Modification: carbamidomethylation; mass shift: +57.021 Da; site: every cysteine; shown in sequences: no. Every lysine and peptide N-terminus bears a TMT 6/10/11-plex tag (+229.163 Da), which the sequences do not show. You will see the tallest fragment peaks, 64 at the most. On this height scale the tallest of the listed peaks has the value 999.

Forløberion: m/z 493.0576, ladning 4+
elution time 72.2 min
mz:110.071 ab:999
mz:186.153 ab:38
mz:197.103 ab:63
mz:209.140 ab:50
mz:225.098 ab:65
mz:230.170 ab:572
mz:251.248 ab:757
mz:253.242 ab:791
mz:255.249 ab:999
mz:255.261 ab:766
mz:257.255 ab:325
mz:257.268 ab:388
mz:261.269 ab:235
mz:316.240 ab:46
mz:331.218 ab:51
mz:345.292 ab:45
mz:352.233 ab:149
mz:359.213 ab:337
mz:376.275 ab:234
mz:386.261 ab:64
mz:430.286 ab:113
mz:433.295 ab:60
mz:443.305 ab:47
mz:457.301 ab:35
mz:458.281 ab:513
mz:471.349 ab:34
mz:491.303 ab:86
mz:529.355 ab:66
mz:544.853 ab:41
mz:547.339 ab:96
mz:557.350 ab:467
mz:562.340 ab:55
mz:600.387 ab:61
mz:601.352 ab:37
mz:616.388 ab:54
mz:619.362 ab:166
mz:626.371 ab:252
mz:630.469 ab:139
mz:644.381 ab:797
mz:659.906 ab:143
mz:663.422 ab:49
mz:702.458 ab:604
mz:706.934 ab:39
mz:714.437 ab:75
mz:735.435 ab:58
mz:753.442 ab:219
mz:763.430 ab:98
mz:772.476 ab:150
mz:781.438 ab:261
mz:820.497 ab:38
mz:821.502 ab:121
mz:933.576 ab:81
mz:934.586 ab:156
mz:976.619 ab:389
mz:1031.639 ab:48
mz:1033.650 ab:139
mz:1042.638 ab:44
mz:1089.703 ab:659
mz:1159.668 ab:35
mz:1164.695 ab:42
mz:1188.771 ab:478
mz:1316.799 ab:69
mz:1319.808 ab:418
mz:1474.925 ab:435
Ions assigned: imm(H) 110.071, b4 644.381, y5 1089.703, cleaved tag 230.170, b2 458.281, y6 1188.771, b3 557.350, y4 976.619, b1 359.213, b5 781.438, b4-H2O 626.371, y1 376.275, a5 753.442, y3 619.362, a2 430.286, b5-H2O 763.430, y2 491.303, internal-IKQD 714.437, a3 529.355, internal-SH 225.098, internal-SH-CO 197.103, a4 616.388, a1 331.218, y7(2+) 663.422, y8(2+) 706.934, y3-H2O 601.352, internal-IK 471.349
Peptide call: EVVSHVIKQDK
Probability correct: 99%
Mods: only the fixed ones | Formula: C80[13C]12H156N19[15N]3O24 | Error: +1.8 ppm | Backbone bonds with an ion: 10 of 10 | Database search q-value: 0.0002 | Measured neutral mass: 1968.201 Da | Order not shown by the fragments: none

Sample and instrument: In terms of species, the sample is from Cyprinodon variegatus. Enzyme: trypsin. Instrument: LTQ Orbitrap Elite.